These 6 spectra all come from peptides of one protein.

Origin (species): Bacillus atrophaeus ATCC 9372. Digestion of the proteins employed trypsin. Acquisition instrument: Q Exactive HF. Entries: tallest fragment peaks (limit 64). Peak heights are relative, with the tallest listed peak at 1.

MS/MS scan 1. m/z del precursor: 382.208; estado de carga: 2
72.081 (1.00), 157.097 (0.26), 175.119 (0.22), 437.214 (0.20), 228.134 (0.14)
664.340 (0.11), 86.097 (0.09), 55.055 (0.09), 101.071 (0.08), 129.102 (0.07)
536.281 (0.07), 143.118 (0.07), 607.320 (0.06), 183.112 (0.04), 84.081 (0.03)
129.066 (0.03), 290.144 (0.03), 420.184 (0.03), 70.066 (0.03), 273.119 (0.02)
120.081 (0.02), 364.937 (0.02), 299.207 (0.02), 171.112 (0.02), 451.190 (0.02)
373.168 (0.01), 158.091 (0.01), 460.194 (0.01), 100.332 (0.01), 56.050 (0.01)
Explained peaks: 175.119 y1; 290.144 y2; 437.214 y3; 536.281 y4; 607.320 y5; 664.340 y6; 157.097 b2; 228.134 b3; 158.091 y1-NH3; 273.119 y2-NH3; 420.184 y3-NH3; 129.102 a2; 101.071 internal GA-CO; 129.066 internal GA; 143.118 internal AV-CO; 171.112 internal AV; 72.081 immonium V; 120.081 immonium F
Leading candidate: VGAVFDR [99%]

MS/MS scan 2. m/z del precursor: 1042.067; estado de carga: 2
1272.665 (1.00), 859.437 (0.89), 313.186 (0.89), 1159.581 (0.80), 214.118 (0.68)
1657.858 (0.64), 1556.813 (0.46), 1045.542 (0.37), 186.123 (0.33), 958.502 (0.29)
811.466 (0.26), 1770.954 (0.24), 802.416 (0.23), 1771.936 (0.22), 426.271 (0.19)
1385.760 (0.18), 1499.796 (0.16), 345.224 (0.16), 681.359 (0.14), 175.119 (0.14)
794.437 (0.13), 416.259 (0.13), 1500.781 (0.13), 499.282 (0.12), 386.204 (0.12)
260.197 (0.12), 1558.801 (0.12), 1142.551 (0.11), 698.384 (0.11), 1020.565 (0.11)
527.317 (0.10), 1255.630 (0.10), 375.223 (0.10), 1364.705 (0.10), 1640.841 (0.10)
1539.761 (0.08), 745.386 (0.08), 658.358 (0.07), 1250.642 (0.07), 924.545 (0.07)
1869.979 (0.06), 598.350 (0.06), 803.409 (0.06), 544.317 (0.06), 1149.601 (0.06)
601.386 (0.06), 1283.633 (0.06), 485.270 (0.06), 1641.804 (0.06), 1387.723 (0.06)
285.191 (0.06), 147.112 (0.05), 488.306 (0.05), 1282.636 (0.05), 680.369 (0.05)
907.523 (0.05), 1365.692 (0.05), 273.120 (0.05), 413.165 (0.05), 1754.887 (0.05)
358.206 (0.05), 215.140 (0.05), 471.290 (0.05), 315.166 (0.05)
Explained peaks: 175.119 y1; 345.224 y3; 416.259 y4; 544.317 y5; 658.358 y6; 745.386 y7; 802.416 y8; 859.437 y9; 958.502 y10; 1045.542 y11; 1159.581 y12; 1272.665 y13; 1385.760 y14; 1499.796 y15; 1556.813 y16; 1657.858 y17; 1770.954 y18; 214.118 b2; 313.186 b3; 426.271 b4; 527.317 b5; 698.384 b7; 811.466 b8; 924.545 b9; 1142.551 y12-NH3; 1255.630 y13-NH3; 1640.841 y17-NH3; 680.369 b7-H2O; 681.359 b7-NH3; 794.437 b8-NH3; 907.523 b9-NH3; 186.123 a2; 285.191 a3; 215.140 internal IT; 273.120 internal TGN; 315.166 internal INS; 386.204 internal ITGN
Leading candidate: NVVITGNIINSVGGSNQAGIR [99%]

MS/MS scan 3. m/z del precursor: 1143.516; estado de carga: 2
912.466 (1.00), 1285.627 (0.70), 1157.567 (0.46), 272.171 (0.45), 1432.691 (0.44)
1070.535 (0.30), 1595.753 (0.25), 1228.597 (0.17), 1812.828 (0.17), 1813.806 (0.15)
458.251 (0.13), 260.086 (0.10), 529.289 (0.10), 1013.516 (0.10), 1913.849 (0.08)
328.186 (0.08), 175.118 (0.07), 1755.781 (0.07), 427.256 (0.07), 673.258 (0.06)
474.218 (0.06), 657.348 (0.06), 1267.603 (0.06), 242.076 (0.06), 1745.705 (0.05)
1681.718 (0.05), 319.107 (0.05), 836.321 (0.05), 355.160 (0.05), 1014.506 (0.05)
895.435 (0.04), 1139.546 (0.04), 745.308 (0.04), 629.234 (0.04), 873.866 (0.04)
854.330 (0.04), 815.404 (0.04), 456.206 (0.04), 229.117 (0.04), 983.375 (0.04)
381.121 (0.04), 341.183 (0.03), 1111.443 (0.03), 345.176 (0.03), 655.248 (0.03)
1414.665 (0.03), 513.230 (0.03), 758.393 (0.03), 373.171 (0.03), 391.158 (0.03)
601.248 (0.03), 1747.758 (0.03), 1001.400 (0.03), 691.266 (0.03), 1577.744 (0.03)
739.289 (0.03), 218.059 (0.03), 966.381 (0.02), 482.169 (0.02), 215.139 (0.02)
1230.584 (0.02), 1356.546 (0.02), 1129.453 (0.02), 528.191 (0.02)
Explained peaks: 175.118 y1; 272.171 y2; 458.251 y3; 529.289 y4; 657.348 y5; 758.393 y6; 815.404 y7; 912.466 y8; 1013.516 y9; 1070.535 y10; 1157.567 y11; 1228.597 y12; 1285.627 y13; 1432.691 y14; 1595.753 y15; 1755.781 y16; 1812.828 y17; 1913.849 y18; 260.086 b3; 373.171 b4; 474.218 b5; 691.266 b7; 854.330 b8; 1001.400 b9; 1129.453 b11; 895.435 y8-NH3; 1139.546 y11-H2O; 1267.603 y13-H2O; 1414.665 y14-H2O; 1577.744 y15-H2O; 242.076 b3-H2O; 355.160 b4-H2O; 456.206 b5-H2O; 513.230 b6-H2O; 673.258 b7-H2O; 836.321 b8-H2O; 1111.443 b11-H2O; 1356.546 b14-H2O; 345.176 a4; 215.139 internal IT; 218.059 internal GC[Carbamidomethyl]; 319.107 internal TGC[Carbamidomethyl]; 381.121 internal GC[Carbamidomethyl]Y; 482.169 internal TGC[Carbamidomethyl]Y; 528.191 internal GC[Carbamidomethyl]YF
Leading candidate: DGSITGC[Carbamidomethyl]YFGASGTPGTQAWPR [99%]

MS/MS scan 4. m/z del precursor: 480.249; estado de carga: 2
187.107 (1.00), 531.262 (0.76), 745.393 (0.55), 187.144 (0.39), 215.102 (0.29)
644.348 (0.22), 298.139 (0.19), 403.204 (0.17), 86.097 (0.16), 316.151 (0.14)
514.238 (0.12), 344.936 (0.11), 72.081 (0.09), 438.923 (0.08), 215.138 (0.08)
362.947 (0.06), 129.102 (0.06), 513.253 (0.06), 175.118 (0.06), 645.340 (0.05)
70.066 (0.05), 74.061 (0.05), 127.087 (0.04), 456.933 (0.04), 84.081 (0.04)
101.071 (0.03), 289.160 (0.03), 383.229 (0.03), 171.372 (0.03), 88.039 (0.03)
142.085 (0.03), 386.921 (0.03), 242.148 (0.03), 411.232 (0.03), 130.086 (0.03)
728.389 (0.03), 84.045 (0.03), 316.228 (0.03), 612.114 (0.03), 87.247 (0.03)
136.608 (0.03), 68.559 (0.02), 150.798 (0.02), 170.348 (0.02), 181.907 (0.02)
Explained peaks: 175.118 y1; 289.160 y2; 403.204 y3; 531.262 y4; 644.348 y5; 745.393 y6; 215.102 b2; 316.151 b3; 513.253 y4-H2O; 514.238 y4-NH3; 298.139 b3-H2O; 88.039 a1; 187.107 a2; 187.144 internal TI-CO; 215.138 internal TI; 242.148 internal IQ; 72.081 immonium V; 74.061 immonium T; 84.045 immonium Q-NH3; 86.097 immonium L/I; 101.071 immonium Q
Leading candidate: DVTIQNNR [99%]

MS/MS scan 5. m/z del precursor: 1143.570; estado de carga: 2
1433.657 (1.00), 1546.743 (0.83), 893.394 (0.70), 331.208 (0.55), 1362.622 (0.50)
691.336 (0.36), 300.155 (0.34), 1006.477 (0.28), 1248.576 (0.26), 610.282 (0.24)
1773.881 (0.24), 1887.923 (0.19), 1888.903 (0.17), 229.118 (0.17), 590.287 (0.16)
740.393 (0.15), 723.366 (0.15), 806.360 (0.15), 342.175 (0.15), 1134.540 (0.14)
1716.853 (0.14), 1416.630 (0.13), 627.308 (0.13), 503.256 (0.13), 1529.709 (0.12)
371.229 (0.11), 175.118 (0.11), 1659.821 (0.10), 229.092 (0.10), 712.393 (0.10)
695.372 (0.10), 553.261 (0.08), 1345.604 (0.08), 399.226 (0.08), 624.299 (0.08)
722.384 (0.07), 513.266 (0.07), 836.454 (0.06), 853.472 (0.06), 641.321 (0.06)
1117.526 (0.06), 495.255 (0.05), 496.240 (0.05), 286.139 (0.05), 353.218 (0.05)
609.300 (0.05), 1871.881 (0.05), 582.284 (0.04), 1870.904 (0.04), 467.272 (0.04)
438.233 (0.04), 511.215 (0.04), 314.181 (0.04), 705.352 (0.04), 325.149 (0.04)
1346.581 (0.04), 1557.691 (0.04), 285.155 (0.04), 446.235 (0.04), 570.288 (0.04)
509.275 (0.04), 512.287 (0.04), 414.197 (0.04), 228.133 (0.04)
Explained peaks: 175.118 y1; 331.208 y3; 446.235 y4; 503.256 y5; 590.287 y6; 691.336 y7; 806.360 y8; 893.394 y9; 1006.477 y10; 1134.540 y11; 1248.576 y12; 1362.622 y13; 1433.657 y14; 1546.743 y15; 1659.821 y16; 1716.853 y17; 1773.881 y18; 1887.923 y19; 229.118 b2; 300.155 b3; 399.226 b4; 513.266 b5; 570.288 b6; 627.308 b7; 740.393 b8; 853.472 b9; 314.181 y3-NH3; 1345.604 y13-NH3; 1416.630 y14-NH3; 1529.709 y15-NH3; 495.255 b5-H2O; 496.240 b5-NH3; 553.261 b6-NH3; 609.300 b7-H2O; 610.282 b7-NH3; 722.384 b8-H2O; 723.366 b8-NH3; 836.454 b9-NH3; 371.229 a4; 712.393 a8; 228.133 internal GGI; 229.092 internal NN; 285.155 internal AVN; 286.139 internal DAV; 342.175 internal AVNG
Leading candidate: LDAVNGGIIANNQISDTSGDGVR [99%]

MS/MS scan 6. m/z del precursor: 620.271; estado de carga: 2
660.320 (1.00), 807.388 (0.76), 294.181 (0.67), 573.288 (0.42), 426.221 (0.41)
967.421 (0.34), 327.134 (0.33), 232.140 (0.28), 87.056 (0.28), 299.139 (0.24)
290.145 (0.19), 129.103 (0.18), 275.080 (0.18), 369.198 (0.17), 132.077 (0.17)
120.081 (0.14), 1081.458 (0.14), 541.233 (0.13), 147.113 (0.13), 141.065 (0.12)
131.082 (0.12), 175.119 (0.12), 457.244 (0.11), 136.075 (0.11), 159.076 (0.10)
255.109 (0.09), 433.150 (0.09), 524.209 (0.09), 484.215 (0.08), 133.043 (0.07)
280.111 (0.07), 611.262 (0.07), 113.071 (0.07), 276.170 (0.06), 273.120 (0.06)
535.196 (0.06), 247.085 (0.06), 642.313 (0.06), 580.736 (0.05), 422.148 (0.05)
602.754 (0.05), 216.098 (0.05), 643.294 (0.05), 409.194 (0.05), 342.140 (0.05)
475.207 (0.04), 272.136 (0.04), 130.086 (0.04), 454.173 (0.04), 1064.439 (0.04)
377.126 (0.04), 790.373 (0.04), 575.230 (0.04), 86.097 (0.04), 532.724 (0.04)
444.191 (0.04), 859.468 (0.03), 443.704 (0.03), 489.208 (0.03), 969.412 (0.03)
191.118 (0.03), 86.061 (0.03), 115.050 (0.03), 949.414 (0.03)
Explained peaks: 175.119 y1; 232.140 y2; 369.198 y3; 426.221 y4; 573.288 y5; 660.320 y6; 807.388 y7; 967.421 y8; 484.215 y8++; 1081.458 y9; 541.233 y9++; 159.076 b2; 273.120 b3; 433.150 b4; 409.194 y4-NH3; 642.313 y6-H2O; 643.294 y6-NH3; 949.414 y8-H2O; 475.207 y8-H2O++; 1064.439 y9-NH3; 532.724 y9-NH3++; 141.065 b2-H2O; 255.109 b3-H2O; 524.209 b10-H2O++; 131.082 a2; 611.262 precursor-H2O++; 216.098 internal TN; 247.085 internal NC[Carbamidomethyl]-CO; 275.080 internal NC[Carbamidomethyl]; 422.148 internal NC[Carbamidomethyl]F; 87.056 immonium N; 120.081 immonium F; 133.043 immonium C(cam)
Leading candidate: GTNC[Carbamidomethyl]FSFGHGR [99%]

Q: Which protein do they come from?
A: Uncharacterized protein (BATR1942_03655, A0ABM5LV06).

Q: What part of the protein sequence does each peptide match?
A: VGAVFDR (9-15), GTNCFSFGHGR (230-240), DGSITGCYFGASGTPGTQAWPR (313-334), DVTIQNNR (416-423), NVVITGNIINSVGGSNQAGIR (447-467), LDAVNGGIIANNQISDTSGDGVR (468-490).

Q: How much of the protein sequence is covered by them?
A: Covered residues: 92/636 (14%).